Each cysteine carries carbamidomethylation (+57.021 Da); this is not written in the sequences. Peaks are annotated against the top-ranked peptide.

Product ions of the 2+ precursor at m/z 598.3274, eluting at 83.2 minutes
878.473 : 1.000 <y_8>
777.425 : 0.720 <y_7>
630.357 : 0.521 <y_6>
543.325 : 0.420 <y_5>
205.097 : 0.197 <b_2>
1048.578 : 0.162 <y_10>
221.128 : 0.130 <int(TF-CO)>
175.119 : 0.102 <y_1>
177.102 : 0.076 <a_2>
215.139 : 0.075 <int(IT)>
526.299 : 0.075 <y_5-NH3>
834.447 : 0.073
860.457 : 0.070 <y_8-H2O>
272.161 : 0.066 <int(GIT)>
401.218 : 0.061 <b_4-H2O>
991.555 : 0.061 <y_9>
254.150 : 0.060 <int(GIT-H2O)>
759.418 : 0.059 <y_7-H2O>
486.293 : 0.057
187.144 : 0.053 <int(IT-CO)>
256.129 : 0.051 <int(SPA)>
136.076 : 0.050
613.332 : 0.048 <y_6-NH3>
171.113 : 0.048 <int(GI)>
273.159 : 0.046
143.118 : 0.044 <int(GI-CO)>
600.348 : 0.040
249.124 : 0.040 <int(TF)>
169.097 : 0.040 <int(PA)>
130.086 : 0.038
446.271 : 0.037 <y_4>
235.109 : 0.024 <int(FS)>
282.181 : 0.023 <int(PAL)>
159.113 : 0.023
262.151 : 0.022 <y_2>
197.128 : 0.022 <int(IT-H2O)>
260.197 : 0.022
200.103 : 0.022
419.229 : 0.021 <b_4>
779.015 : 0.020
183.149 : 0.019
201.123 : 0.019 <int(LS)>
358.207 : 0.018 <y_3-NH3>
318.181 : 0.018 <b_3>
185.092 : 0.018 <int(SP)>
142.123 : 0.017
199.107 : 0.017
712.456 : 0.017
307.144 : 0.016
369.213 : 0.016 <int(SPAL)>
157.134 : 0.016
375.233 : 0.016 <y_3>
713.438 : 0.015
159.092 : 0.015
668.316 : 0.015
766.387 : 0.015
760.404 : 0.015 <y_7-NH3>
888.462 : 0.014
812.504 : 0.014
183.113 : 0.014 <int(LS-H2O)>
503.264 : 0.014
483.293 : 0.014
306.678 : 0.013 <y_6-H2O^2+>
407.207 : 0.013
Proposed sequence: FGITFSPALSR, probability 99%
PTMs: none; Monoisotopic mass: 1194.6397 Da; Error: +0.5 ppm; Backbone bonds with an ion: 10 of 10; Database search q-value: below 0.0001; Observed mass: 1194.640 Da

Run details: The sample comes from Cajanus cajan. Experimental condition: material: leaf. Digestion was done with trypsin. The experiment used Q Exactive HF as its mass spectrometer.